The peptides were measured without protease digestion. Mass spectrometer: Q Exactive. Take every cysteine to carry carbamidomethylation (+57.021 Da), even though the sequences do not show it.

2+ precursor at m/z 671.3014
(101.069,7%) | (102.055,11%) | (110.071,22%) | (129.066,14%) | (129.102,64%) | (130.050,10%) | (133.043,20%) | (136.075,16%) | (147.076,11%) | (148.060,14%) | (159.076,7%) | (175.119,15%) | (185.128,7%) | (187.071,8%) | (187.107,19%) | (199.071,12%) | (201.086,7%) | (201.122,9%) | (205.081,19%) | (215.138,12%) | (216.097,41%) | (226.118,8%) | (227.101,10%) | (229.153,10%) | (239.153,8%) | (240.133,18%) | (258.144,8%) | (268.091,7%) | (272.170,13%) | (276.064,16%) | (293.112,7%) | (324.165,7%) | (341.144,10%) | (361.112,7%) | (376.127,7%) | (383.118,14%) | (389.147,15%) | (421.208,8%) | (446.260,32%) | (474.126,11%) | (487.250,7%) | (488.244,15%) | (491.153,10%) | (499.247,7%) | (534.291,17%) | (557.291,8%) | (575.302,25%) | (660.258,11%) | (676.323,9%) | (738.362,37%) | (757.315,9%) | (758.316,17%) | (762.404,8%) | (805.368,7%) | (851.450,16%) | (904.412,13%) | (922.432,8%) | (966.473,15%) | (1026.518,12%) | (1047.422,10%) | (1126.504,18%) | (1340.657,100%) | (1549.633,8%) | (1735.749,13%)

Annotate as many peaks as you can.
148.060	y1
205.081	y2
446.260	y4
575.302	y5
738.362	y6
851.450	y7
966.473	y8
1126.504	y9
216.097	b2
376.127	b3
491.153	b4
130.050	y1-H2O
187.071	y2-H2O
557.291	y5-H2O
199.071	b2-NH3
474.126	b4-NH3
389.147	CDL internal
421.208	YEK internal
534.291	LYEK internal
102.055	imm. E
133.043	imm. C(cam)
136.075	imm. Y

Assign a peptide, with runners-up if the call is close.
TNCDLYEKLGE
How sure: firm

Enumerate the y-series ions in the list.
y1, y2, y4, y5, y6, y7, y8 and y9.

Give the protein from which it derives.
Albumin (Alb, P07724), residues 414 to 424.